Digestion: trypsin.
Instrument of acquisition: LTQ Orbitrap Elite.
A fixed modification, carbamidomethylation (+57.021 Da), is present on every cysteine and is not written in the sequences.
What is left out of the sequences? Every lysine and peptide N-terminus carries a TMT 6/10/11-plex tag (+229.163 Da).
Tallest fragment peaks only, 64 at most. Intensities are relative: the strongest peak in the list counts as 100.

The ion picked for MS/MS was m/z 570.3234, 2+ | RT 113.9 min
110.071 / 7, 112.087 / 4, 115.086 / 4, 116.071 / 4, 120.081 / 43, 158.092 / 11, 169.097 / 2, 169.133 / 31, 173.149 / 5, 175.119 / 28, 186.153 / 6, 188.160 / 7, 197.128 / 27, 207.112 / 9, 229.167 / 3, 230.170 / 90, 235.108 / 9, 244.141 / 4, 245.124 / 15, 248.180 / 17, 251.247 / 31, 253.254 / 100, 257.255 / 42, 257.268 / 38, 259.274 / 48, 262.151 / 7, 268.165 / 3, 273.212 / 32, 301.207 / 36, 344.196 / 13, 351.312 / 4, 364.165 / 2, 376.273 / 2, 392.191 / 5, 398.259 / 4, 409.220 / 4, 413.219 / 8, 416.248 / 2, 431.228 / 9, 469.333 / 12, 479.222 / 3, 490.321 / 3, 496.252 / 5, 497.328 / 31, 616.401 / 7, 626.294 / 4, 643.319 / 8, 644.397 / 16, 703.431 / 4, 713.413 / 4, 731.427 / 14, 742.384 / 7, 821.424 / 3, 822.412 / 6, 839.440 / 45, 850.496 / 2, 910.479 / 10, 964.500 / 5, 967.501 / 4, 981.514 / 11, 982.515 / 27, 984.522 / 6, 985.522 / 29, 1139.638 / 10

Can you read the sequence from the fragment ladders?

Since the precursor at m/z 570.3234 has charge 2+, its neutral mass is 1138.632 Da.

y ladder from the C-terminus, baseline water + proton = 19.018:
y1 175.119: +156.101 = R
y2 262.151: +87.032 = S
y3 409.220: +147.069 = F
y4 496.252: +87.032 = S
y5 643.319: +147.067 = F
y6 742.384: +99.065 = V
y7 839.440: +97.056 = P
Beyond the last y ion, up to the whole peptide (MH+): 300.20 = A with the terminal +229.16

b series (read from the N-terminus; start 1.007, a proton):
b1 301.207: +300.200 = A with the terminal +229.16
b2 398.259: +97.052 = P
b3 497.328: +99.069 = V
b4 644.397: +147.069 = F
b5 731.427: +87.030 = S
Last b ion to whole peptide (MH+, less water): 390.20 = a stretch that the mass alone does not identify

The peptide that matches is APVFSFSR, with a calculated mass of 1138.634 Da.

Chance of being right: 99%
Peaks accounted for:
112.087  imm(R-NH3)
120.081  imm(F)
158.092  y(1)-NH3
175.119  y(1)
230.170  tag ion
244.141  y(2)-H2O
245.124  y(2)-NH3
262.151  y(2)
273.212  a(1)
301.207  b(1)
344.196  int. PVF
392.191  y(3)-NH3
398.259  b(2)
409.220  y(3)
431.228  int. PVFS
469.333  a(3)
479.222  y(4)-NH3
496.252  y(4)
497.328  b(3)
616.401  a(4)
626.294  y(5)-NH3
643.319  y(5)
644.397  b(4)
703.431  a(5)
713.413  b(5)-H2O
731.427  b(5)
742.384  y(6)
821.424  y(7)-H2O
822.412  y(7)-NH3
839.440  y(7)
1139.638  prec